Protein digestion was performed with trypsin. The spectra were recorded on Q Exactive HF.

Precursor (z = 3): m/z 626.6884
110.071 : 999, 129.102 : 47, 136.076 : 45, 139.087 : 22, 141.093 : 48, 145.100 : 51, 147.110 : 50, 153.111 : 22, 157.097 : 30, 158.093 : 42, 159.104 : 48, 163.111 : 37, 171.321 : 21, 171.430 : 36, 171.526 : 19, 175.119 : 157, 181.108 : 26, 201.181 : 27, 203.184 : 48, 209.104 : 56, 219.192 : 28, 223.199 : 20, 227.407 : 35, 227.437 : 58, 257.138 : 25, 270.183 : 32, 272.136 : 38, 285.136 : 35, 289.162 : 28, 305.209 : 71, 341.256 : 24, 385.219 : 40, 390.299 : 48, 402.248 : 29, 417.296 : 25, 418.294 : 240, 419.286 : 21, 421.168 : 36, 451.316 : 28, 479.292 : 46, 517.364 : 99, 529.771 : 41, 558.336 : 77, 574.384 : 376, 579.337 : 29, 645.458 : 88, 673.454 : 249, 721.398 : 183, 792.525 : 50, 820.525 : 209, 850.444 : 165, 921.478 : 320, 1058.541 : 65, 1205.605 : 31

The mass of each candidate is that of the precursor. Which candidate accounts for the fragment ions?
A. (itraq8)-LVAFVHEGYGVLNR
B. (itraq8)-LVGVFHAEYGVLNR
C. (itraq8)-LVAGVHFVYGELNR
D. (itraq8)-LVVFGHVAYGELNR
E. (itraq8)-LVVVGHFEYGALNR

Which one? B, (itraq8)-LVGVFHAEYGVLNR.

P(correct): 0.99
Identified fragments: 110.071 (H immonium); 129.102 (internal-VG-CO); 136.076 (Y immonium); 157.097 (internal-VG); 158.093 (y1-NH3); 175.119 (y1); 181.108 (internal-HA-CO); 209.104 (internal-HA); 257.138 (internal-FH-CO); 270.183 (internal-GVL); 272.136 (y2-NH3); 285.136 (internal-FH); 289.162 (y2); 385.219 (y3-NH3); 390.299 (a1); 402.248 (y3); 418.294 (b1); 479.292 (b6++); 517.364 (b2); 529.771 (y9++); 558.336 (y5); 574.384 (b3); 579.337 (b8++); 645.458 (a4); 673.454 (b4); 721.398 (y6); 792.525 (a5); 820.525 (b5); 850.444 (y7); 921.478 (y8); 1058.541 (y9); 1205.605 (y10)